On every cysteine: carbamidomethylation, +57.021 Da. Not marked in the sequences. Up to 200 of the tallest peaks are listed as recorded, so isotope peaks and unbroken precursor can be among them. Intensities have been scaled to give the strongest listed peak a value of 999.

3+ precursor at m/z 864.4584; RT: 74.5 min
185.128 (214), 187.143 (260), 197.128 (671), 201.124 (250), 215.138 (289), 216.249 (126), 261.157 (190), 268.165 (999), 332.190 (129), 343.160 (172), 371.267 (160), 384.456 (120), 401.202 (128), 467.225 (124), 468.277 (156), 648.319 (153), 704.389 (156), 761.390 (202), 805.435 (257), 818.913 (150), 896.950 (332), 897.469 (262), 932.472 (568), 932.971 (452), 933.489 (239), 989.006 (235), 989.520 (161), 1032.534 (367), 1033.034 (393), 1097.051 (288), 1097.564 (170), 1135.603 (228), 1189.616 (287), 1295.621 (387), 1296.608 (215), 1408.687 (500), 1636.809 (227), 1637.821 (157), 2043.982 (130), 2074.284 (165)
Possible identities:
1. LTAIESLAGVDILCSDKTGTLTANK (confidence 0.99)
Mods: only the fixed ones
Molecular formula: C110H191N29O40S
Calculated monoisotopic mass: 2590.3524 Da
Error: +0.4 ppm
Matched intensity: 78%
Protein match: Plasma membrane ATPase (ASPBRDRAFT_131155, A0A1L9UCL1)
Residues: 441-465
Labelled peaks:
- int AI, 185.128
- a2, 187.143
- b2-18, 197.128
- int SL, 201.124
- b2, 215.138
- y2, 261.157
- b3-18, 268.165
- y3, 332.190
- int AGVD, 343.160
- int AIES, 401.202
- y12(2+), 648.319
- y7, 704.389
- y14(2+), 761.390
- y8, 805.435
- y15(2+), 818.913
- y17(2+), 896.950
- y18(2+), 932.472
- y18(2+) M+1, 932.971
- y19(2+), 989.006
- y20(2+), 1032.534
- y20(2+) M+1, 1033.034
- y21(2+), 1097.051
- y11, 1135.603
- y12, 1295.621
- y13, 1408.687
- y15, 1636.809
- y15 M+1, 1637.821

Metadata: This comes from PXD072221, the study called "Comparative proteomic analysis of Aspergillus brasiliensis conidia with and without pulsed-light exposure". The biological source of the sample is Aspergillus brasiliensis CBS 101740. Conditions of this sample: strain: CBS 101740; material: conidia; treatment: pulsed light; dose: 1.24 J/cm2. The protein sample was treated with trypsin for digestion. Spectra from Q Exactive HF.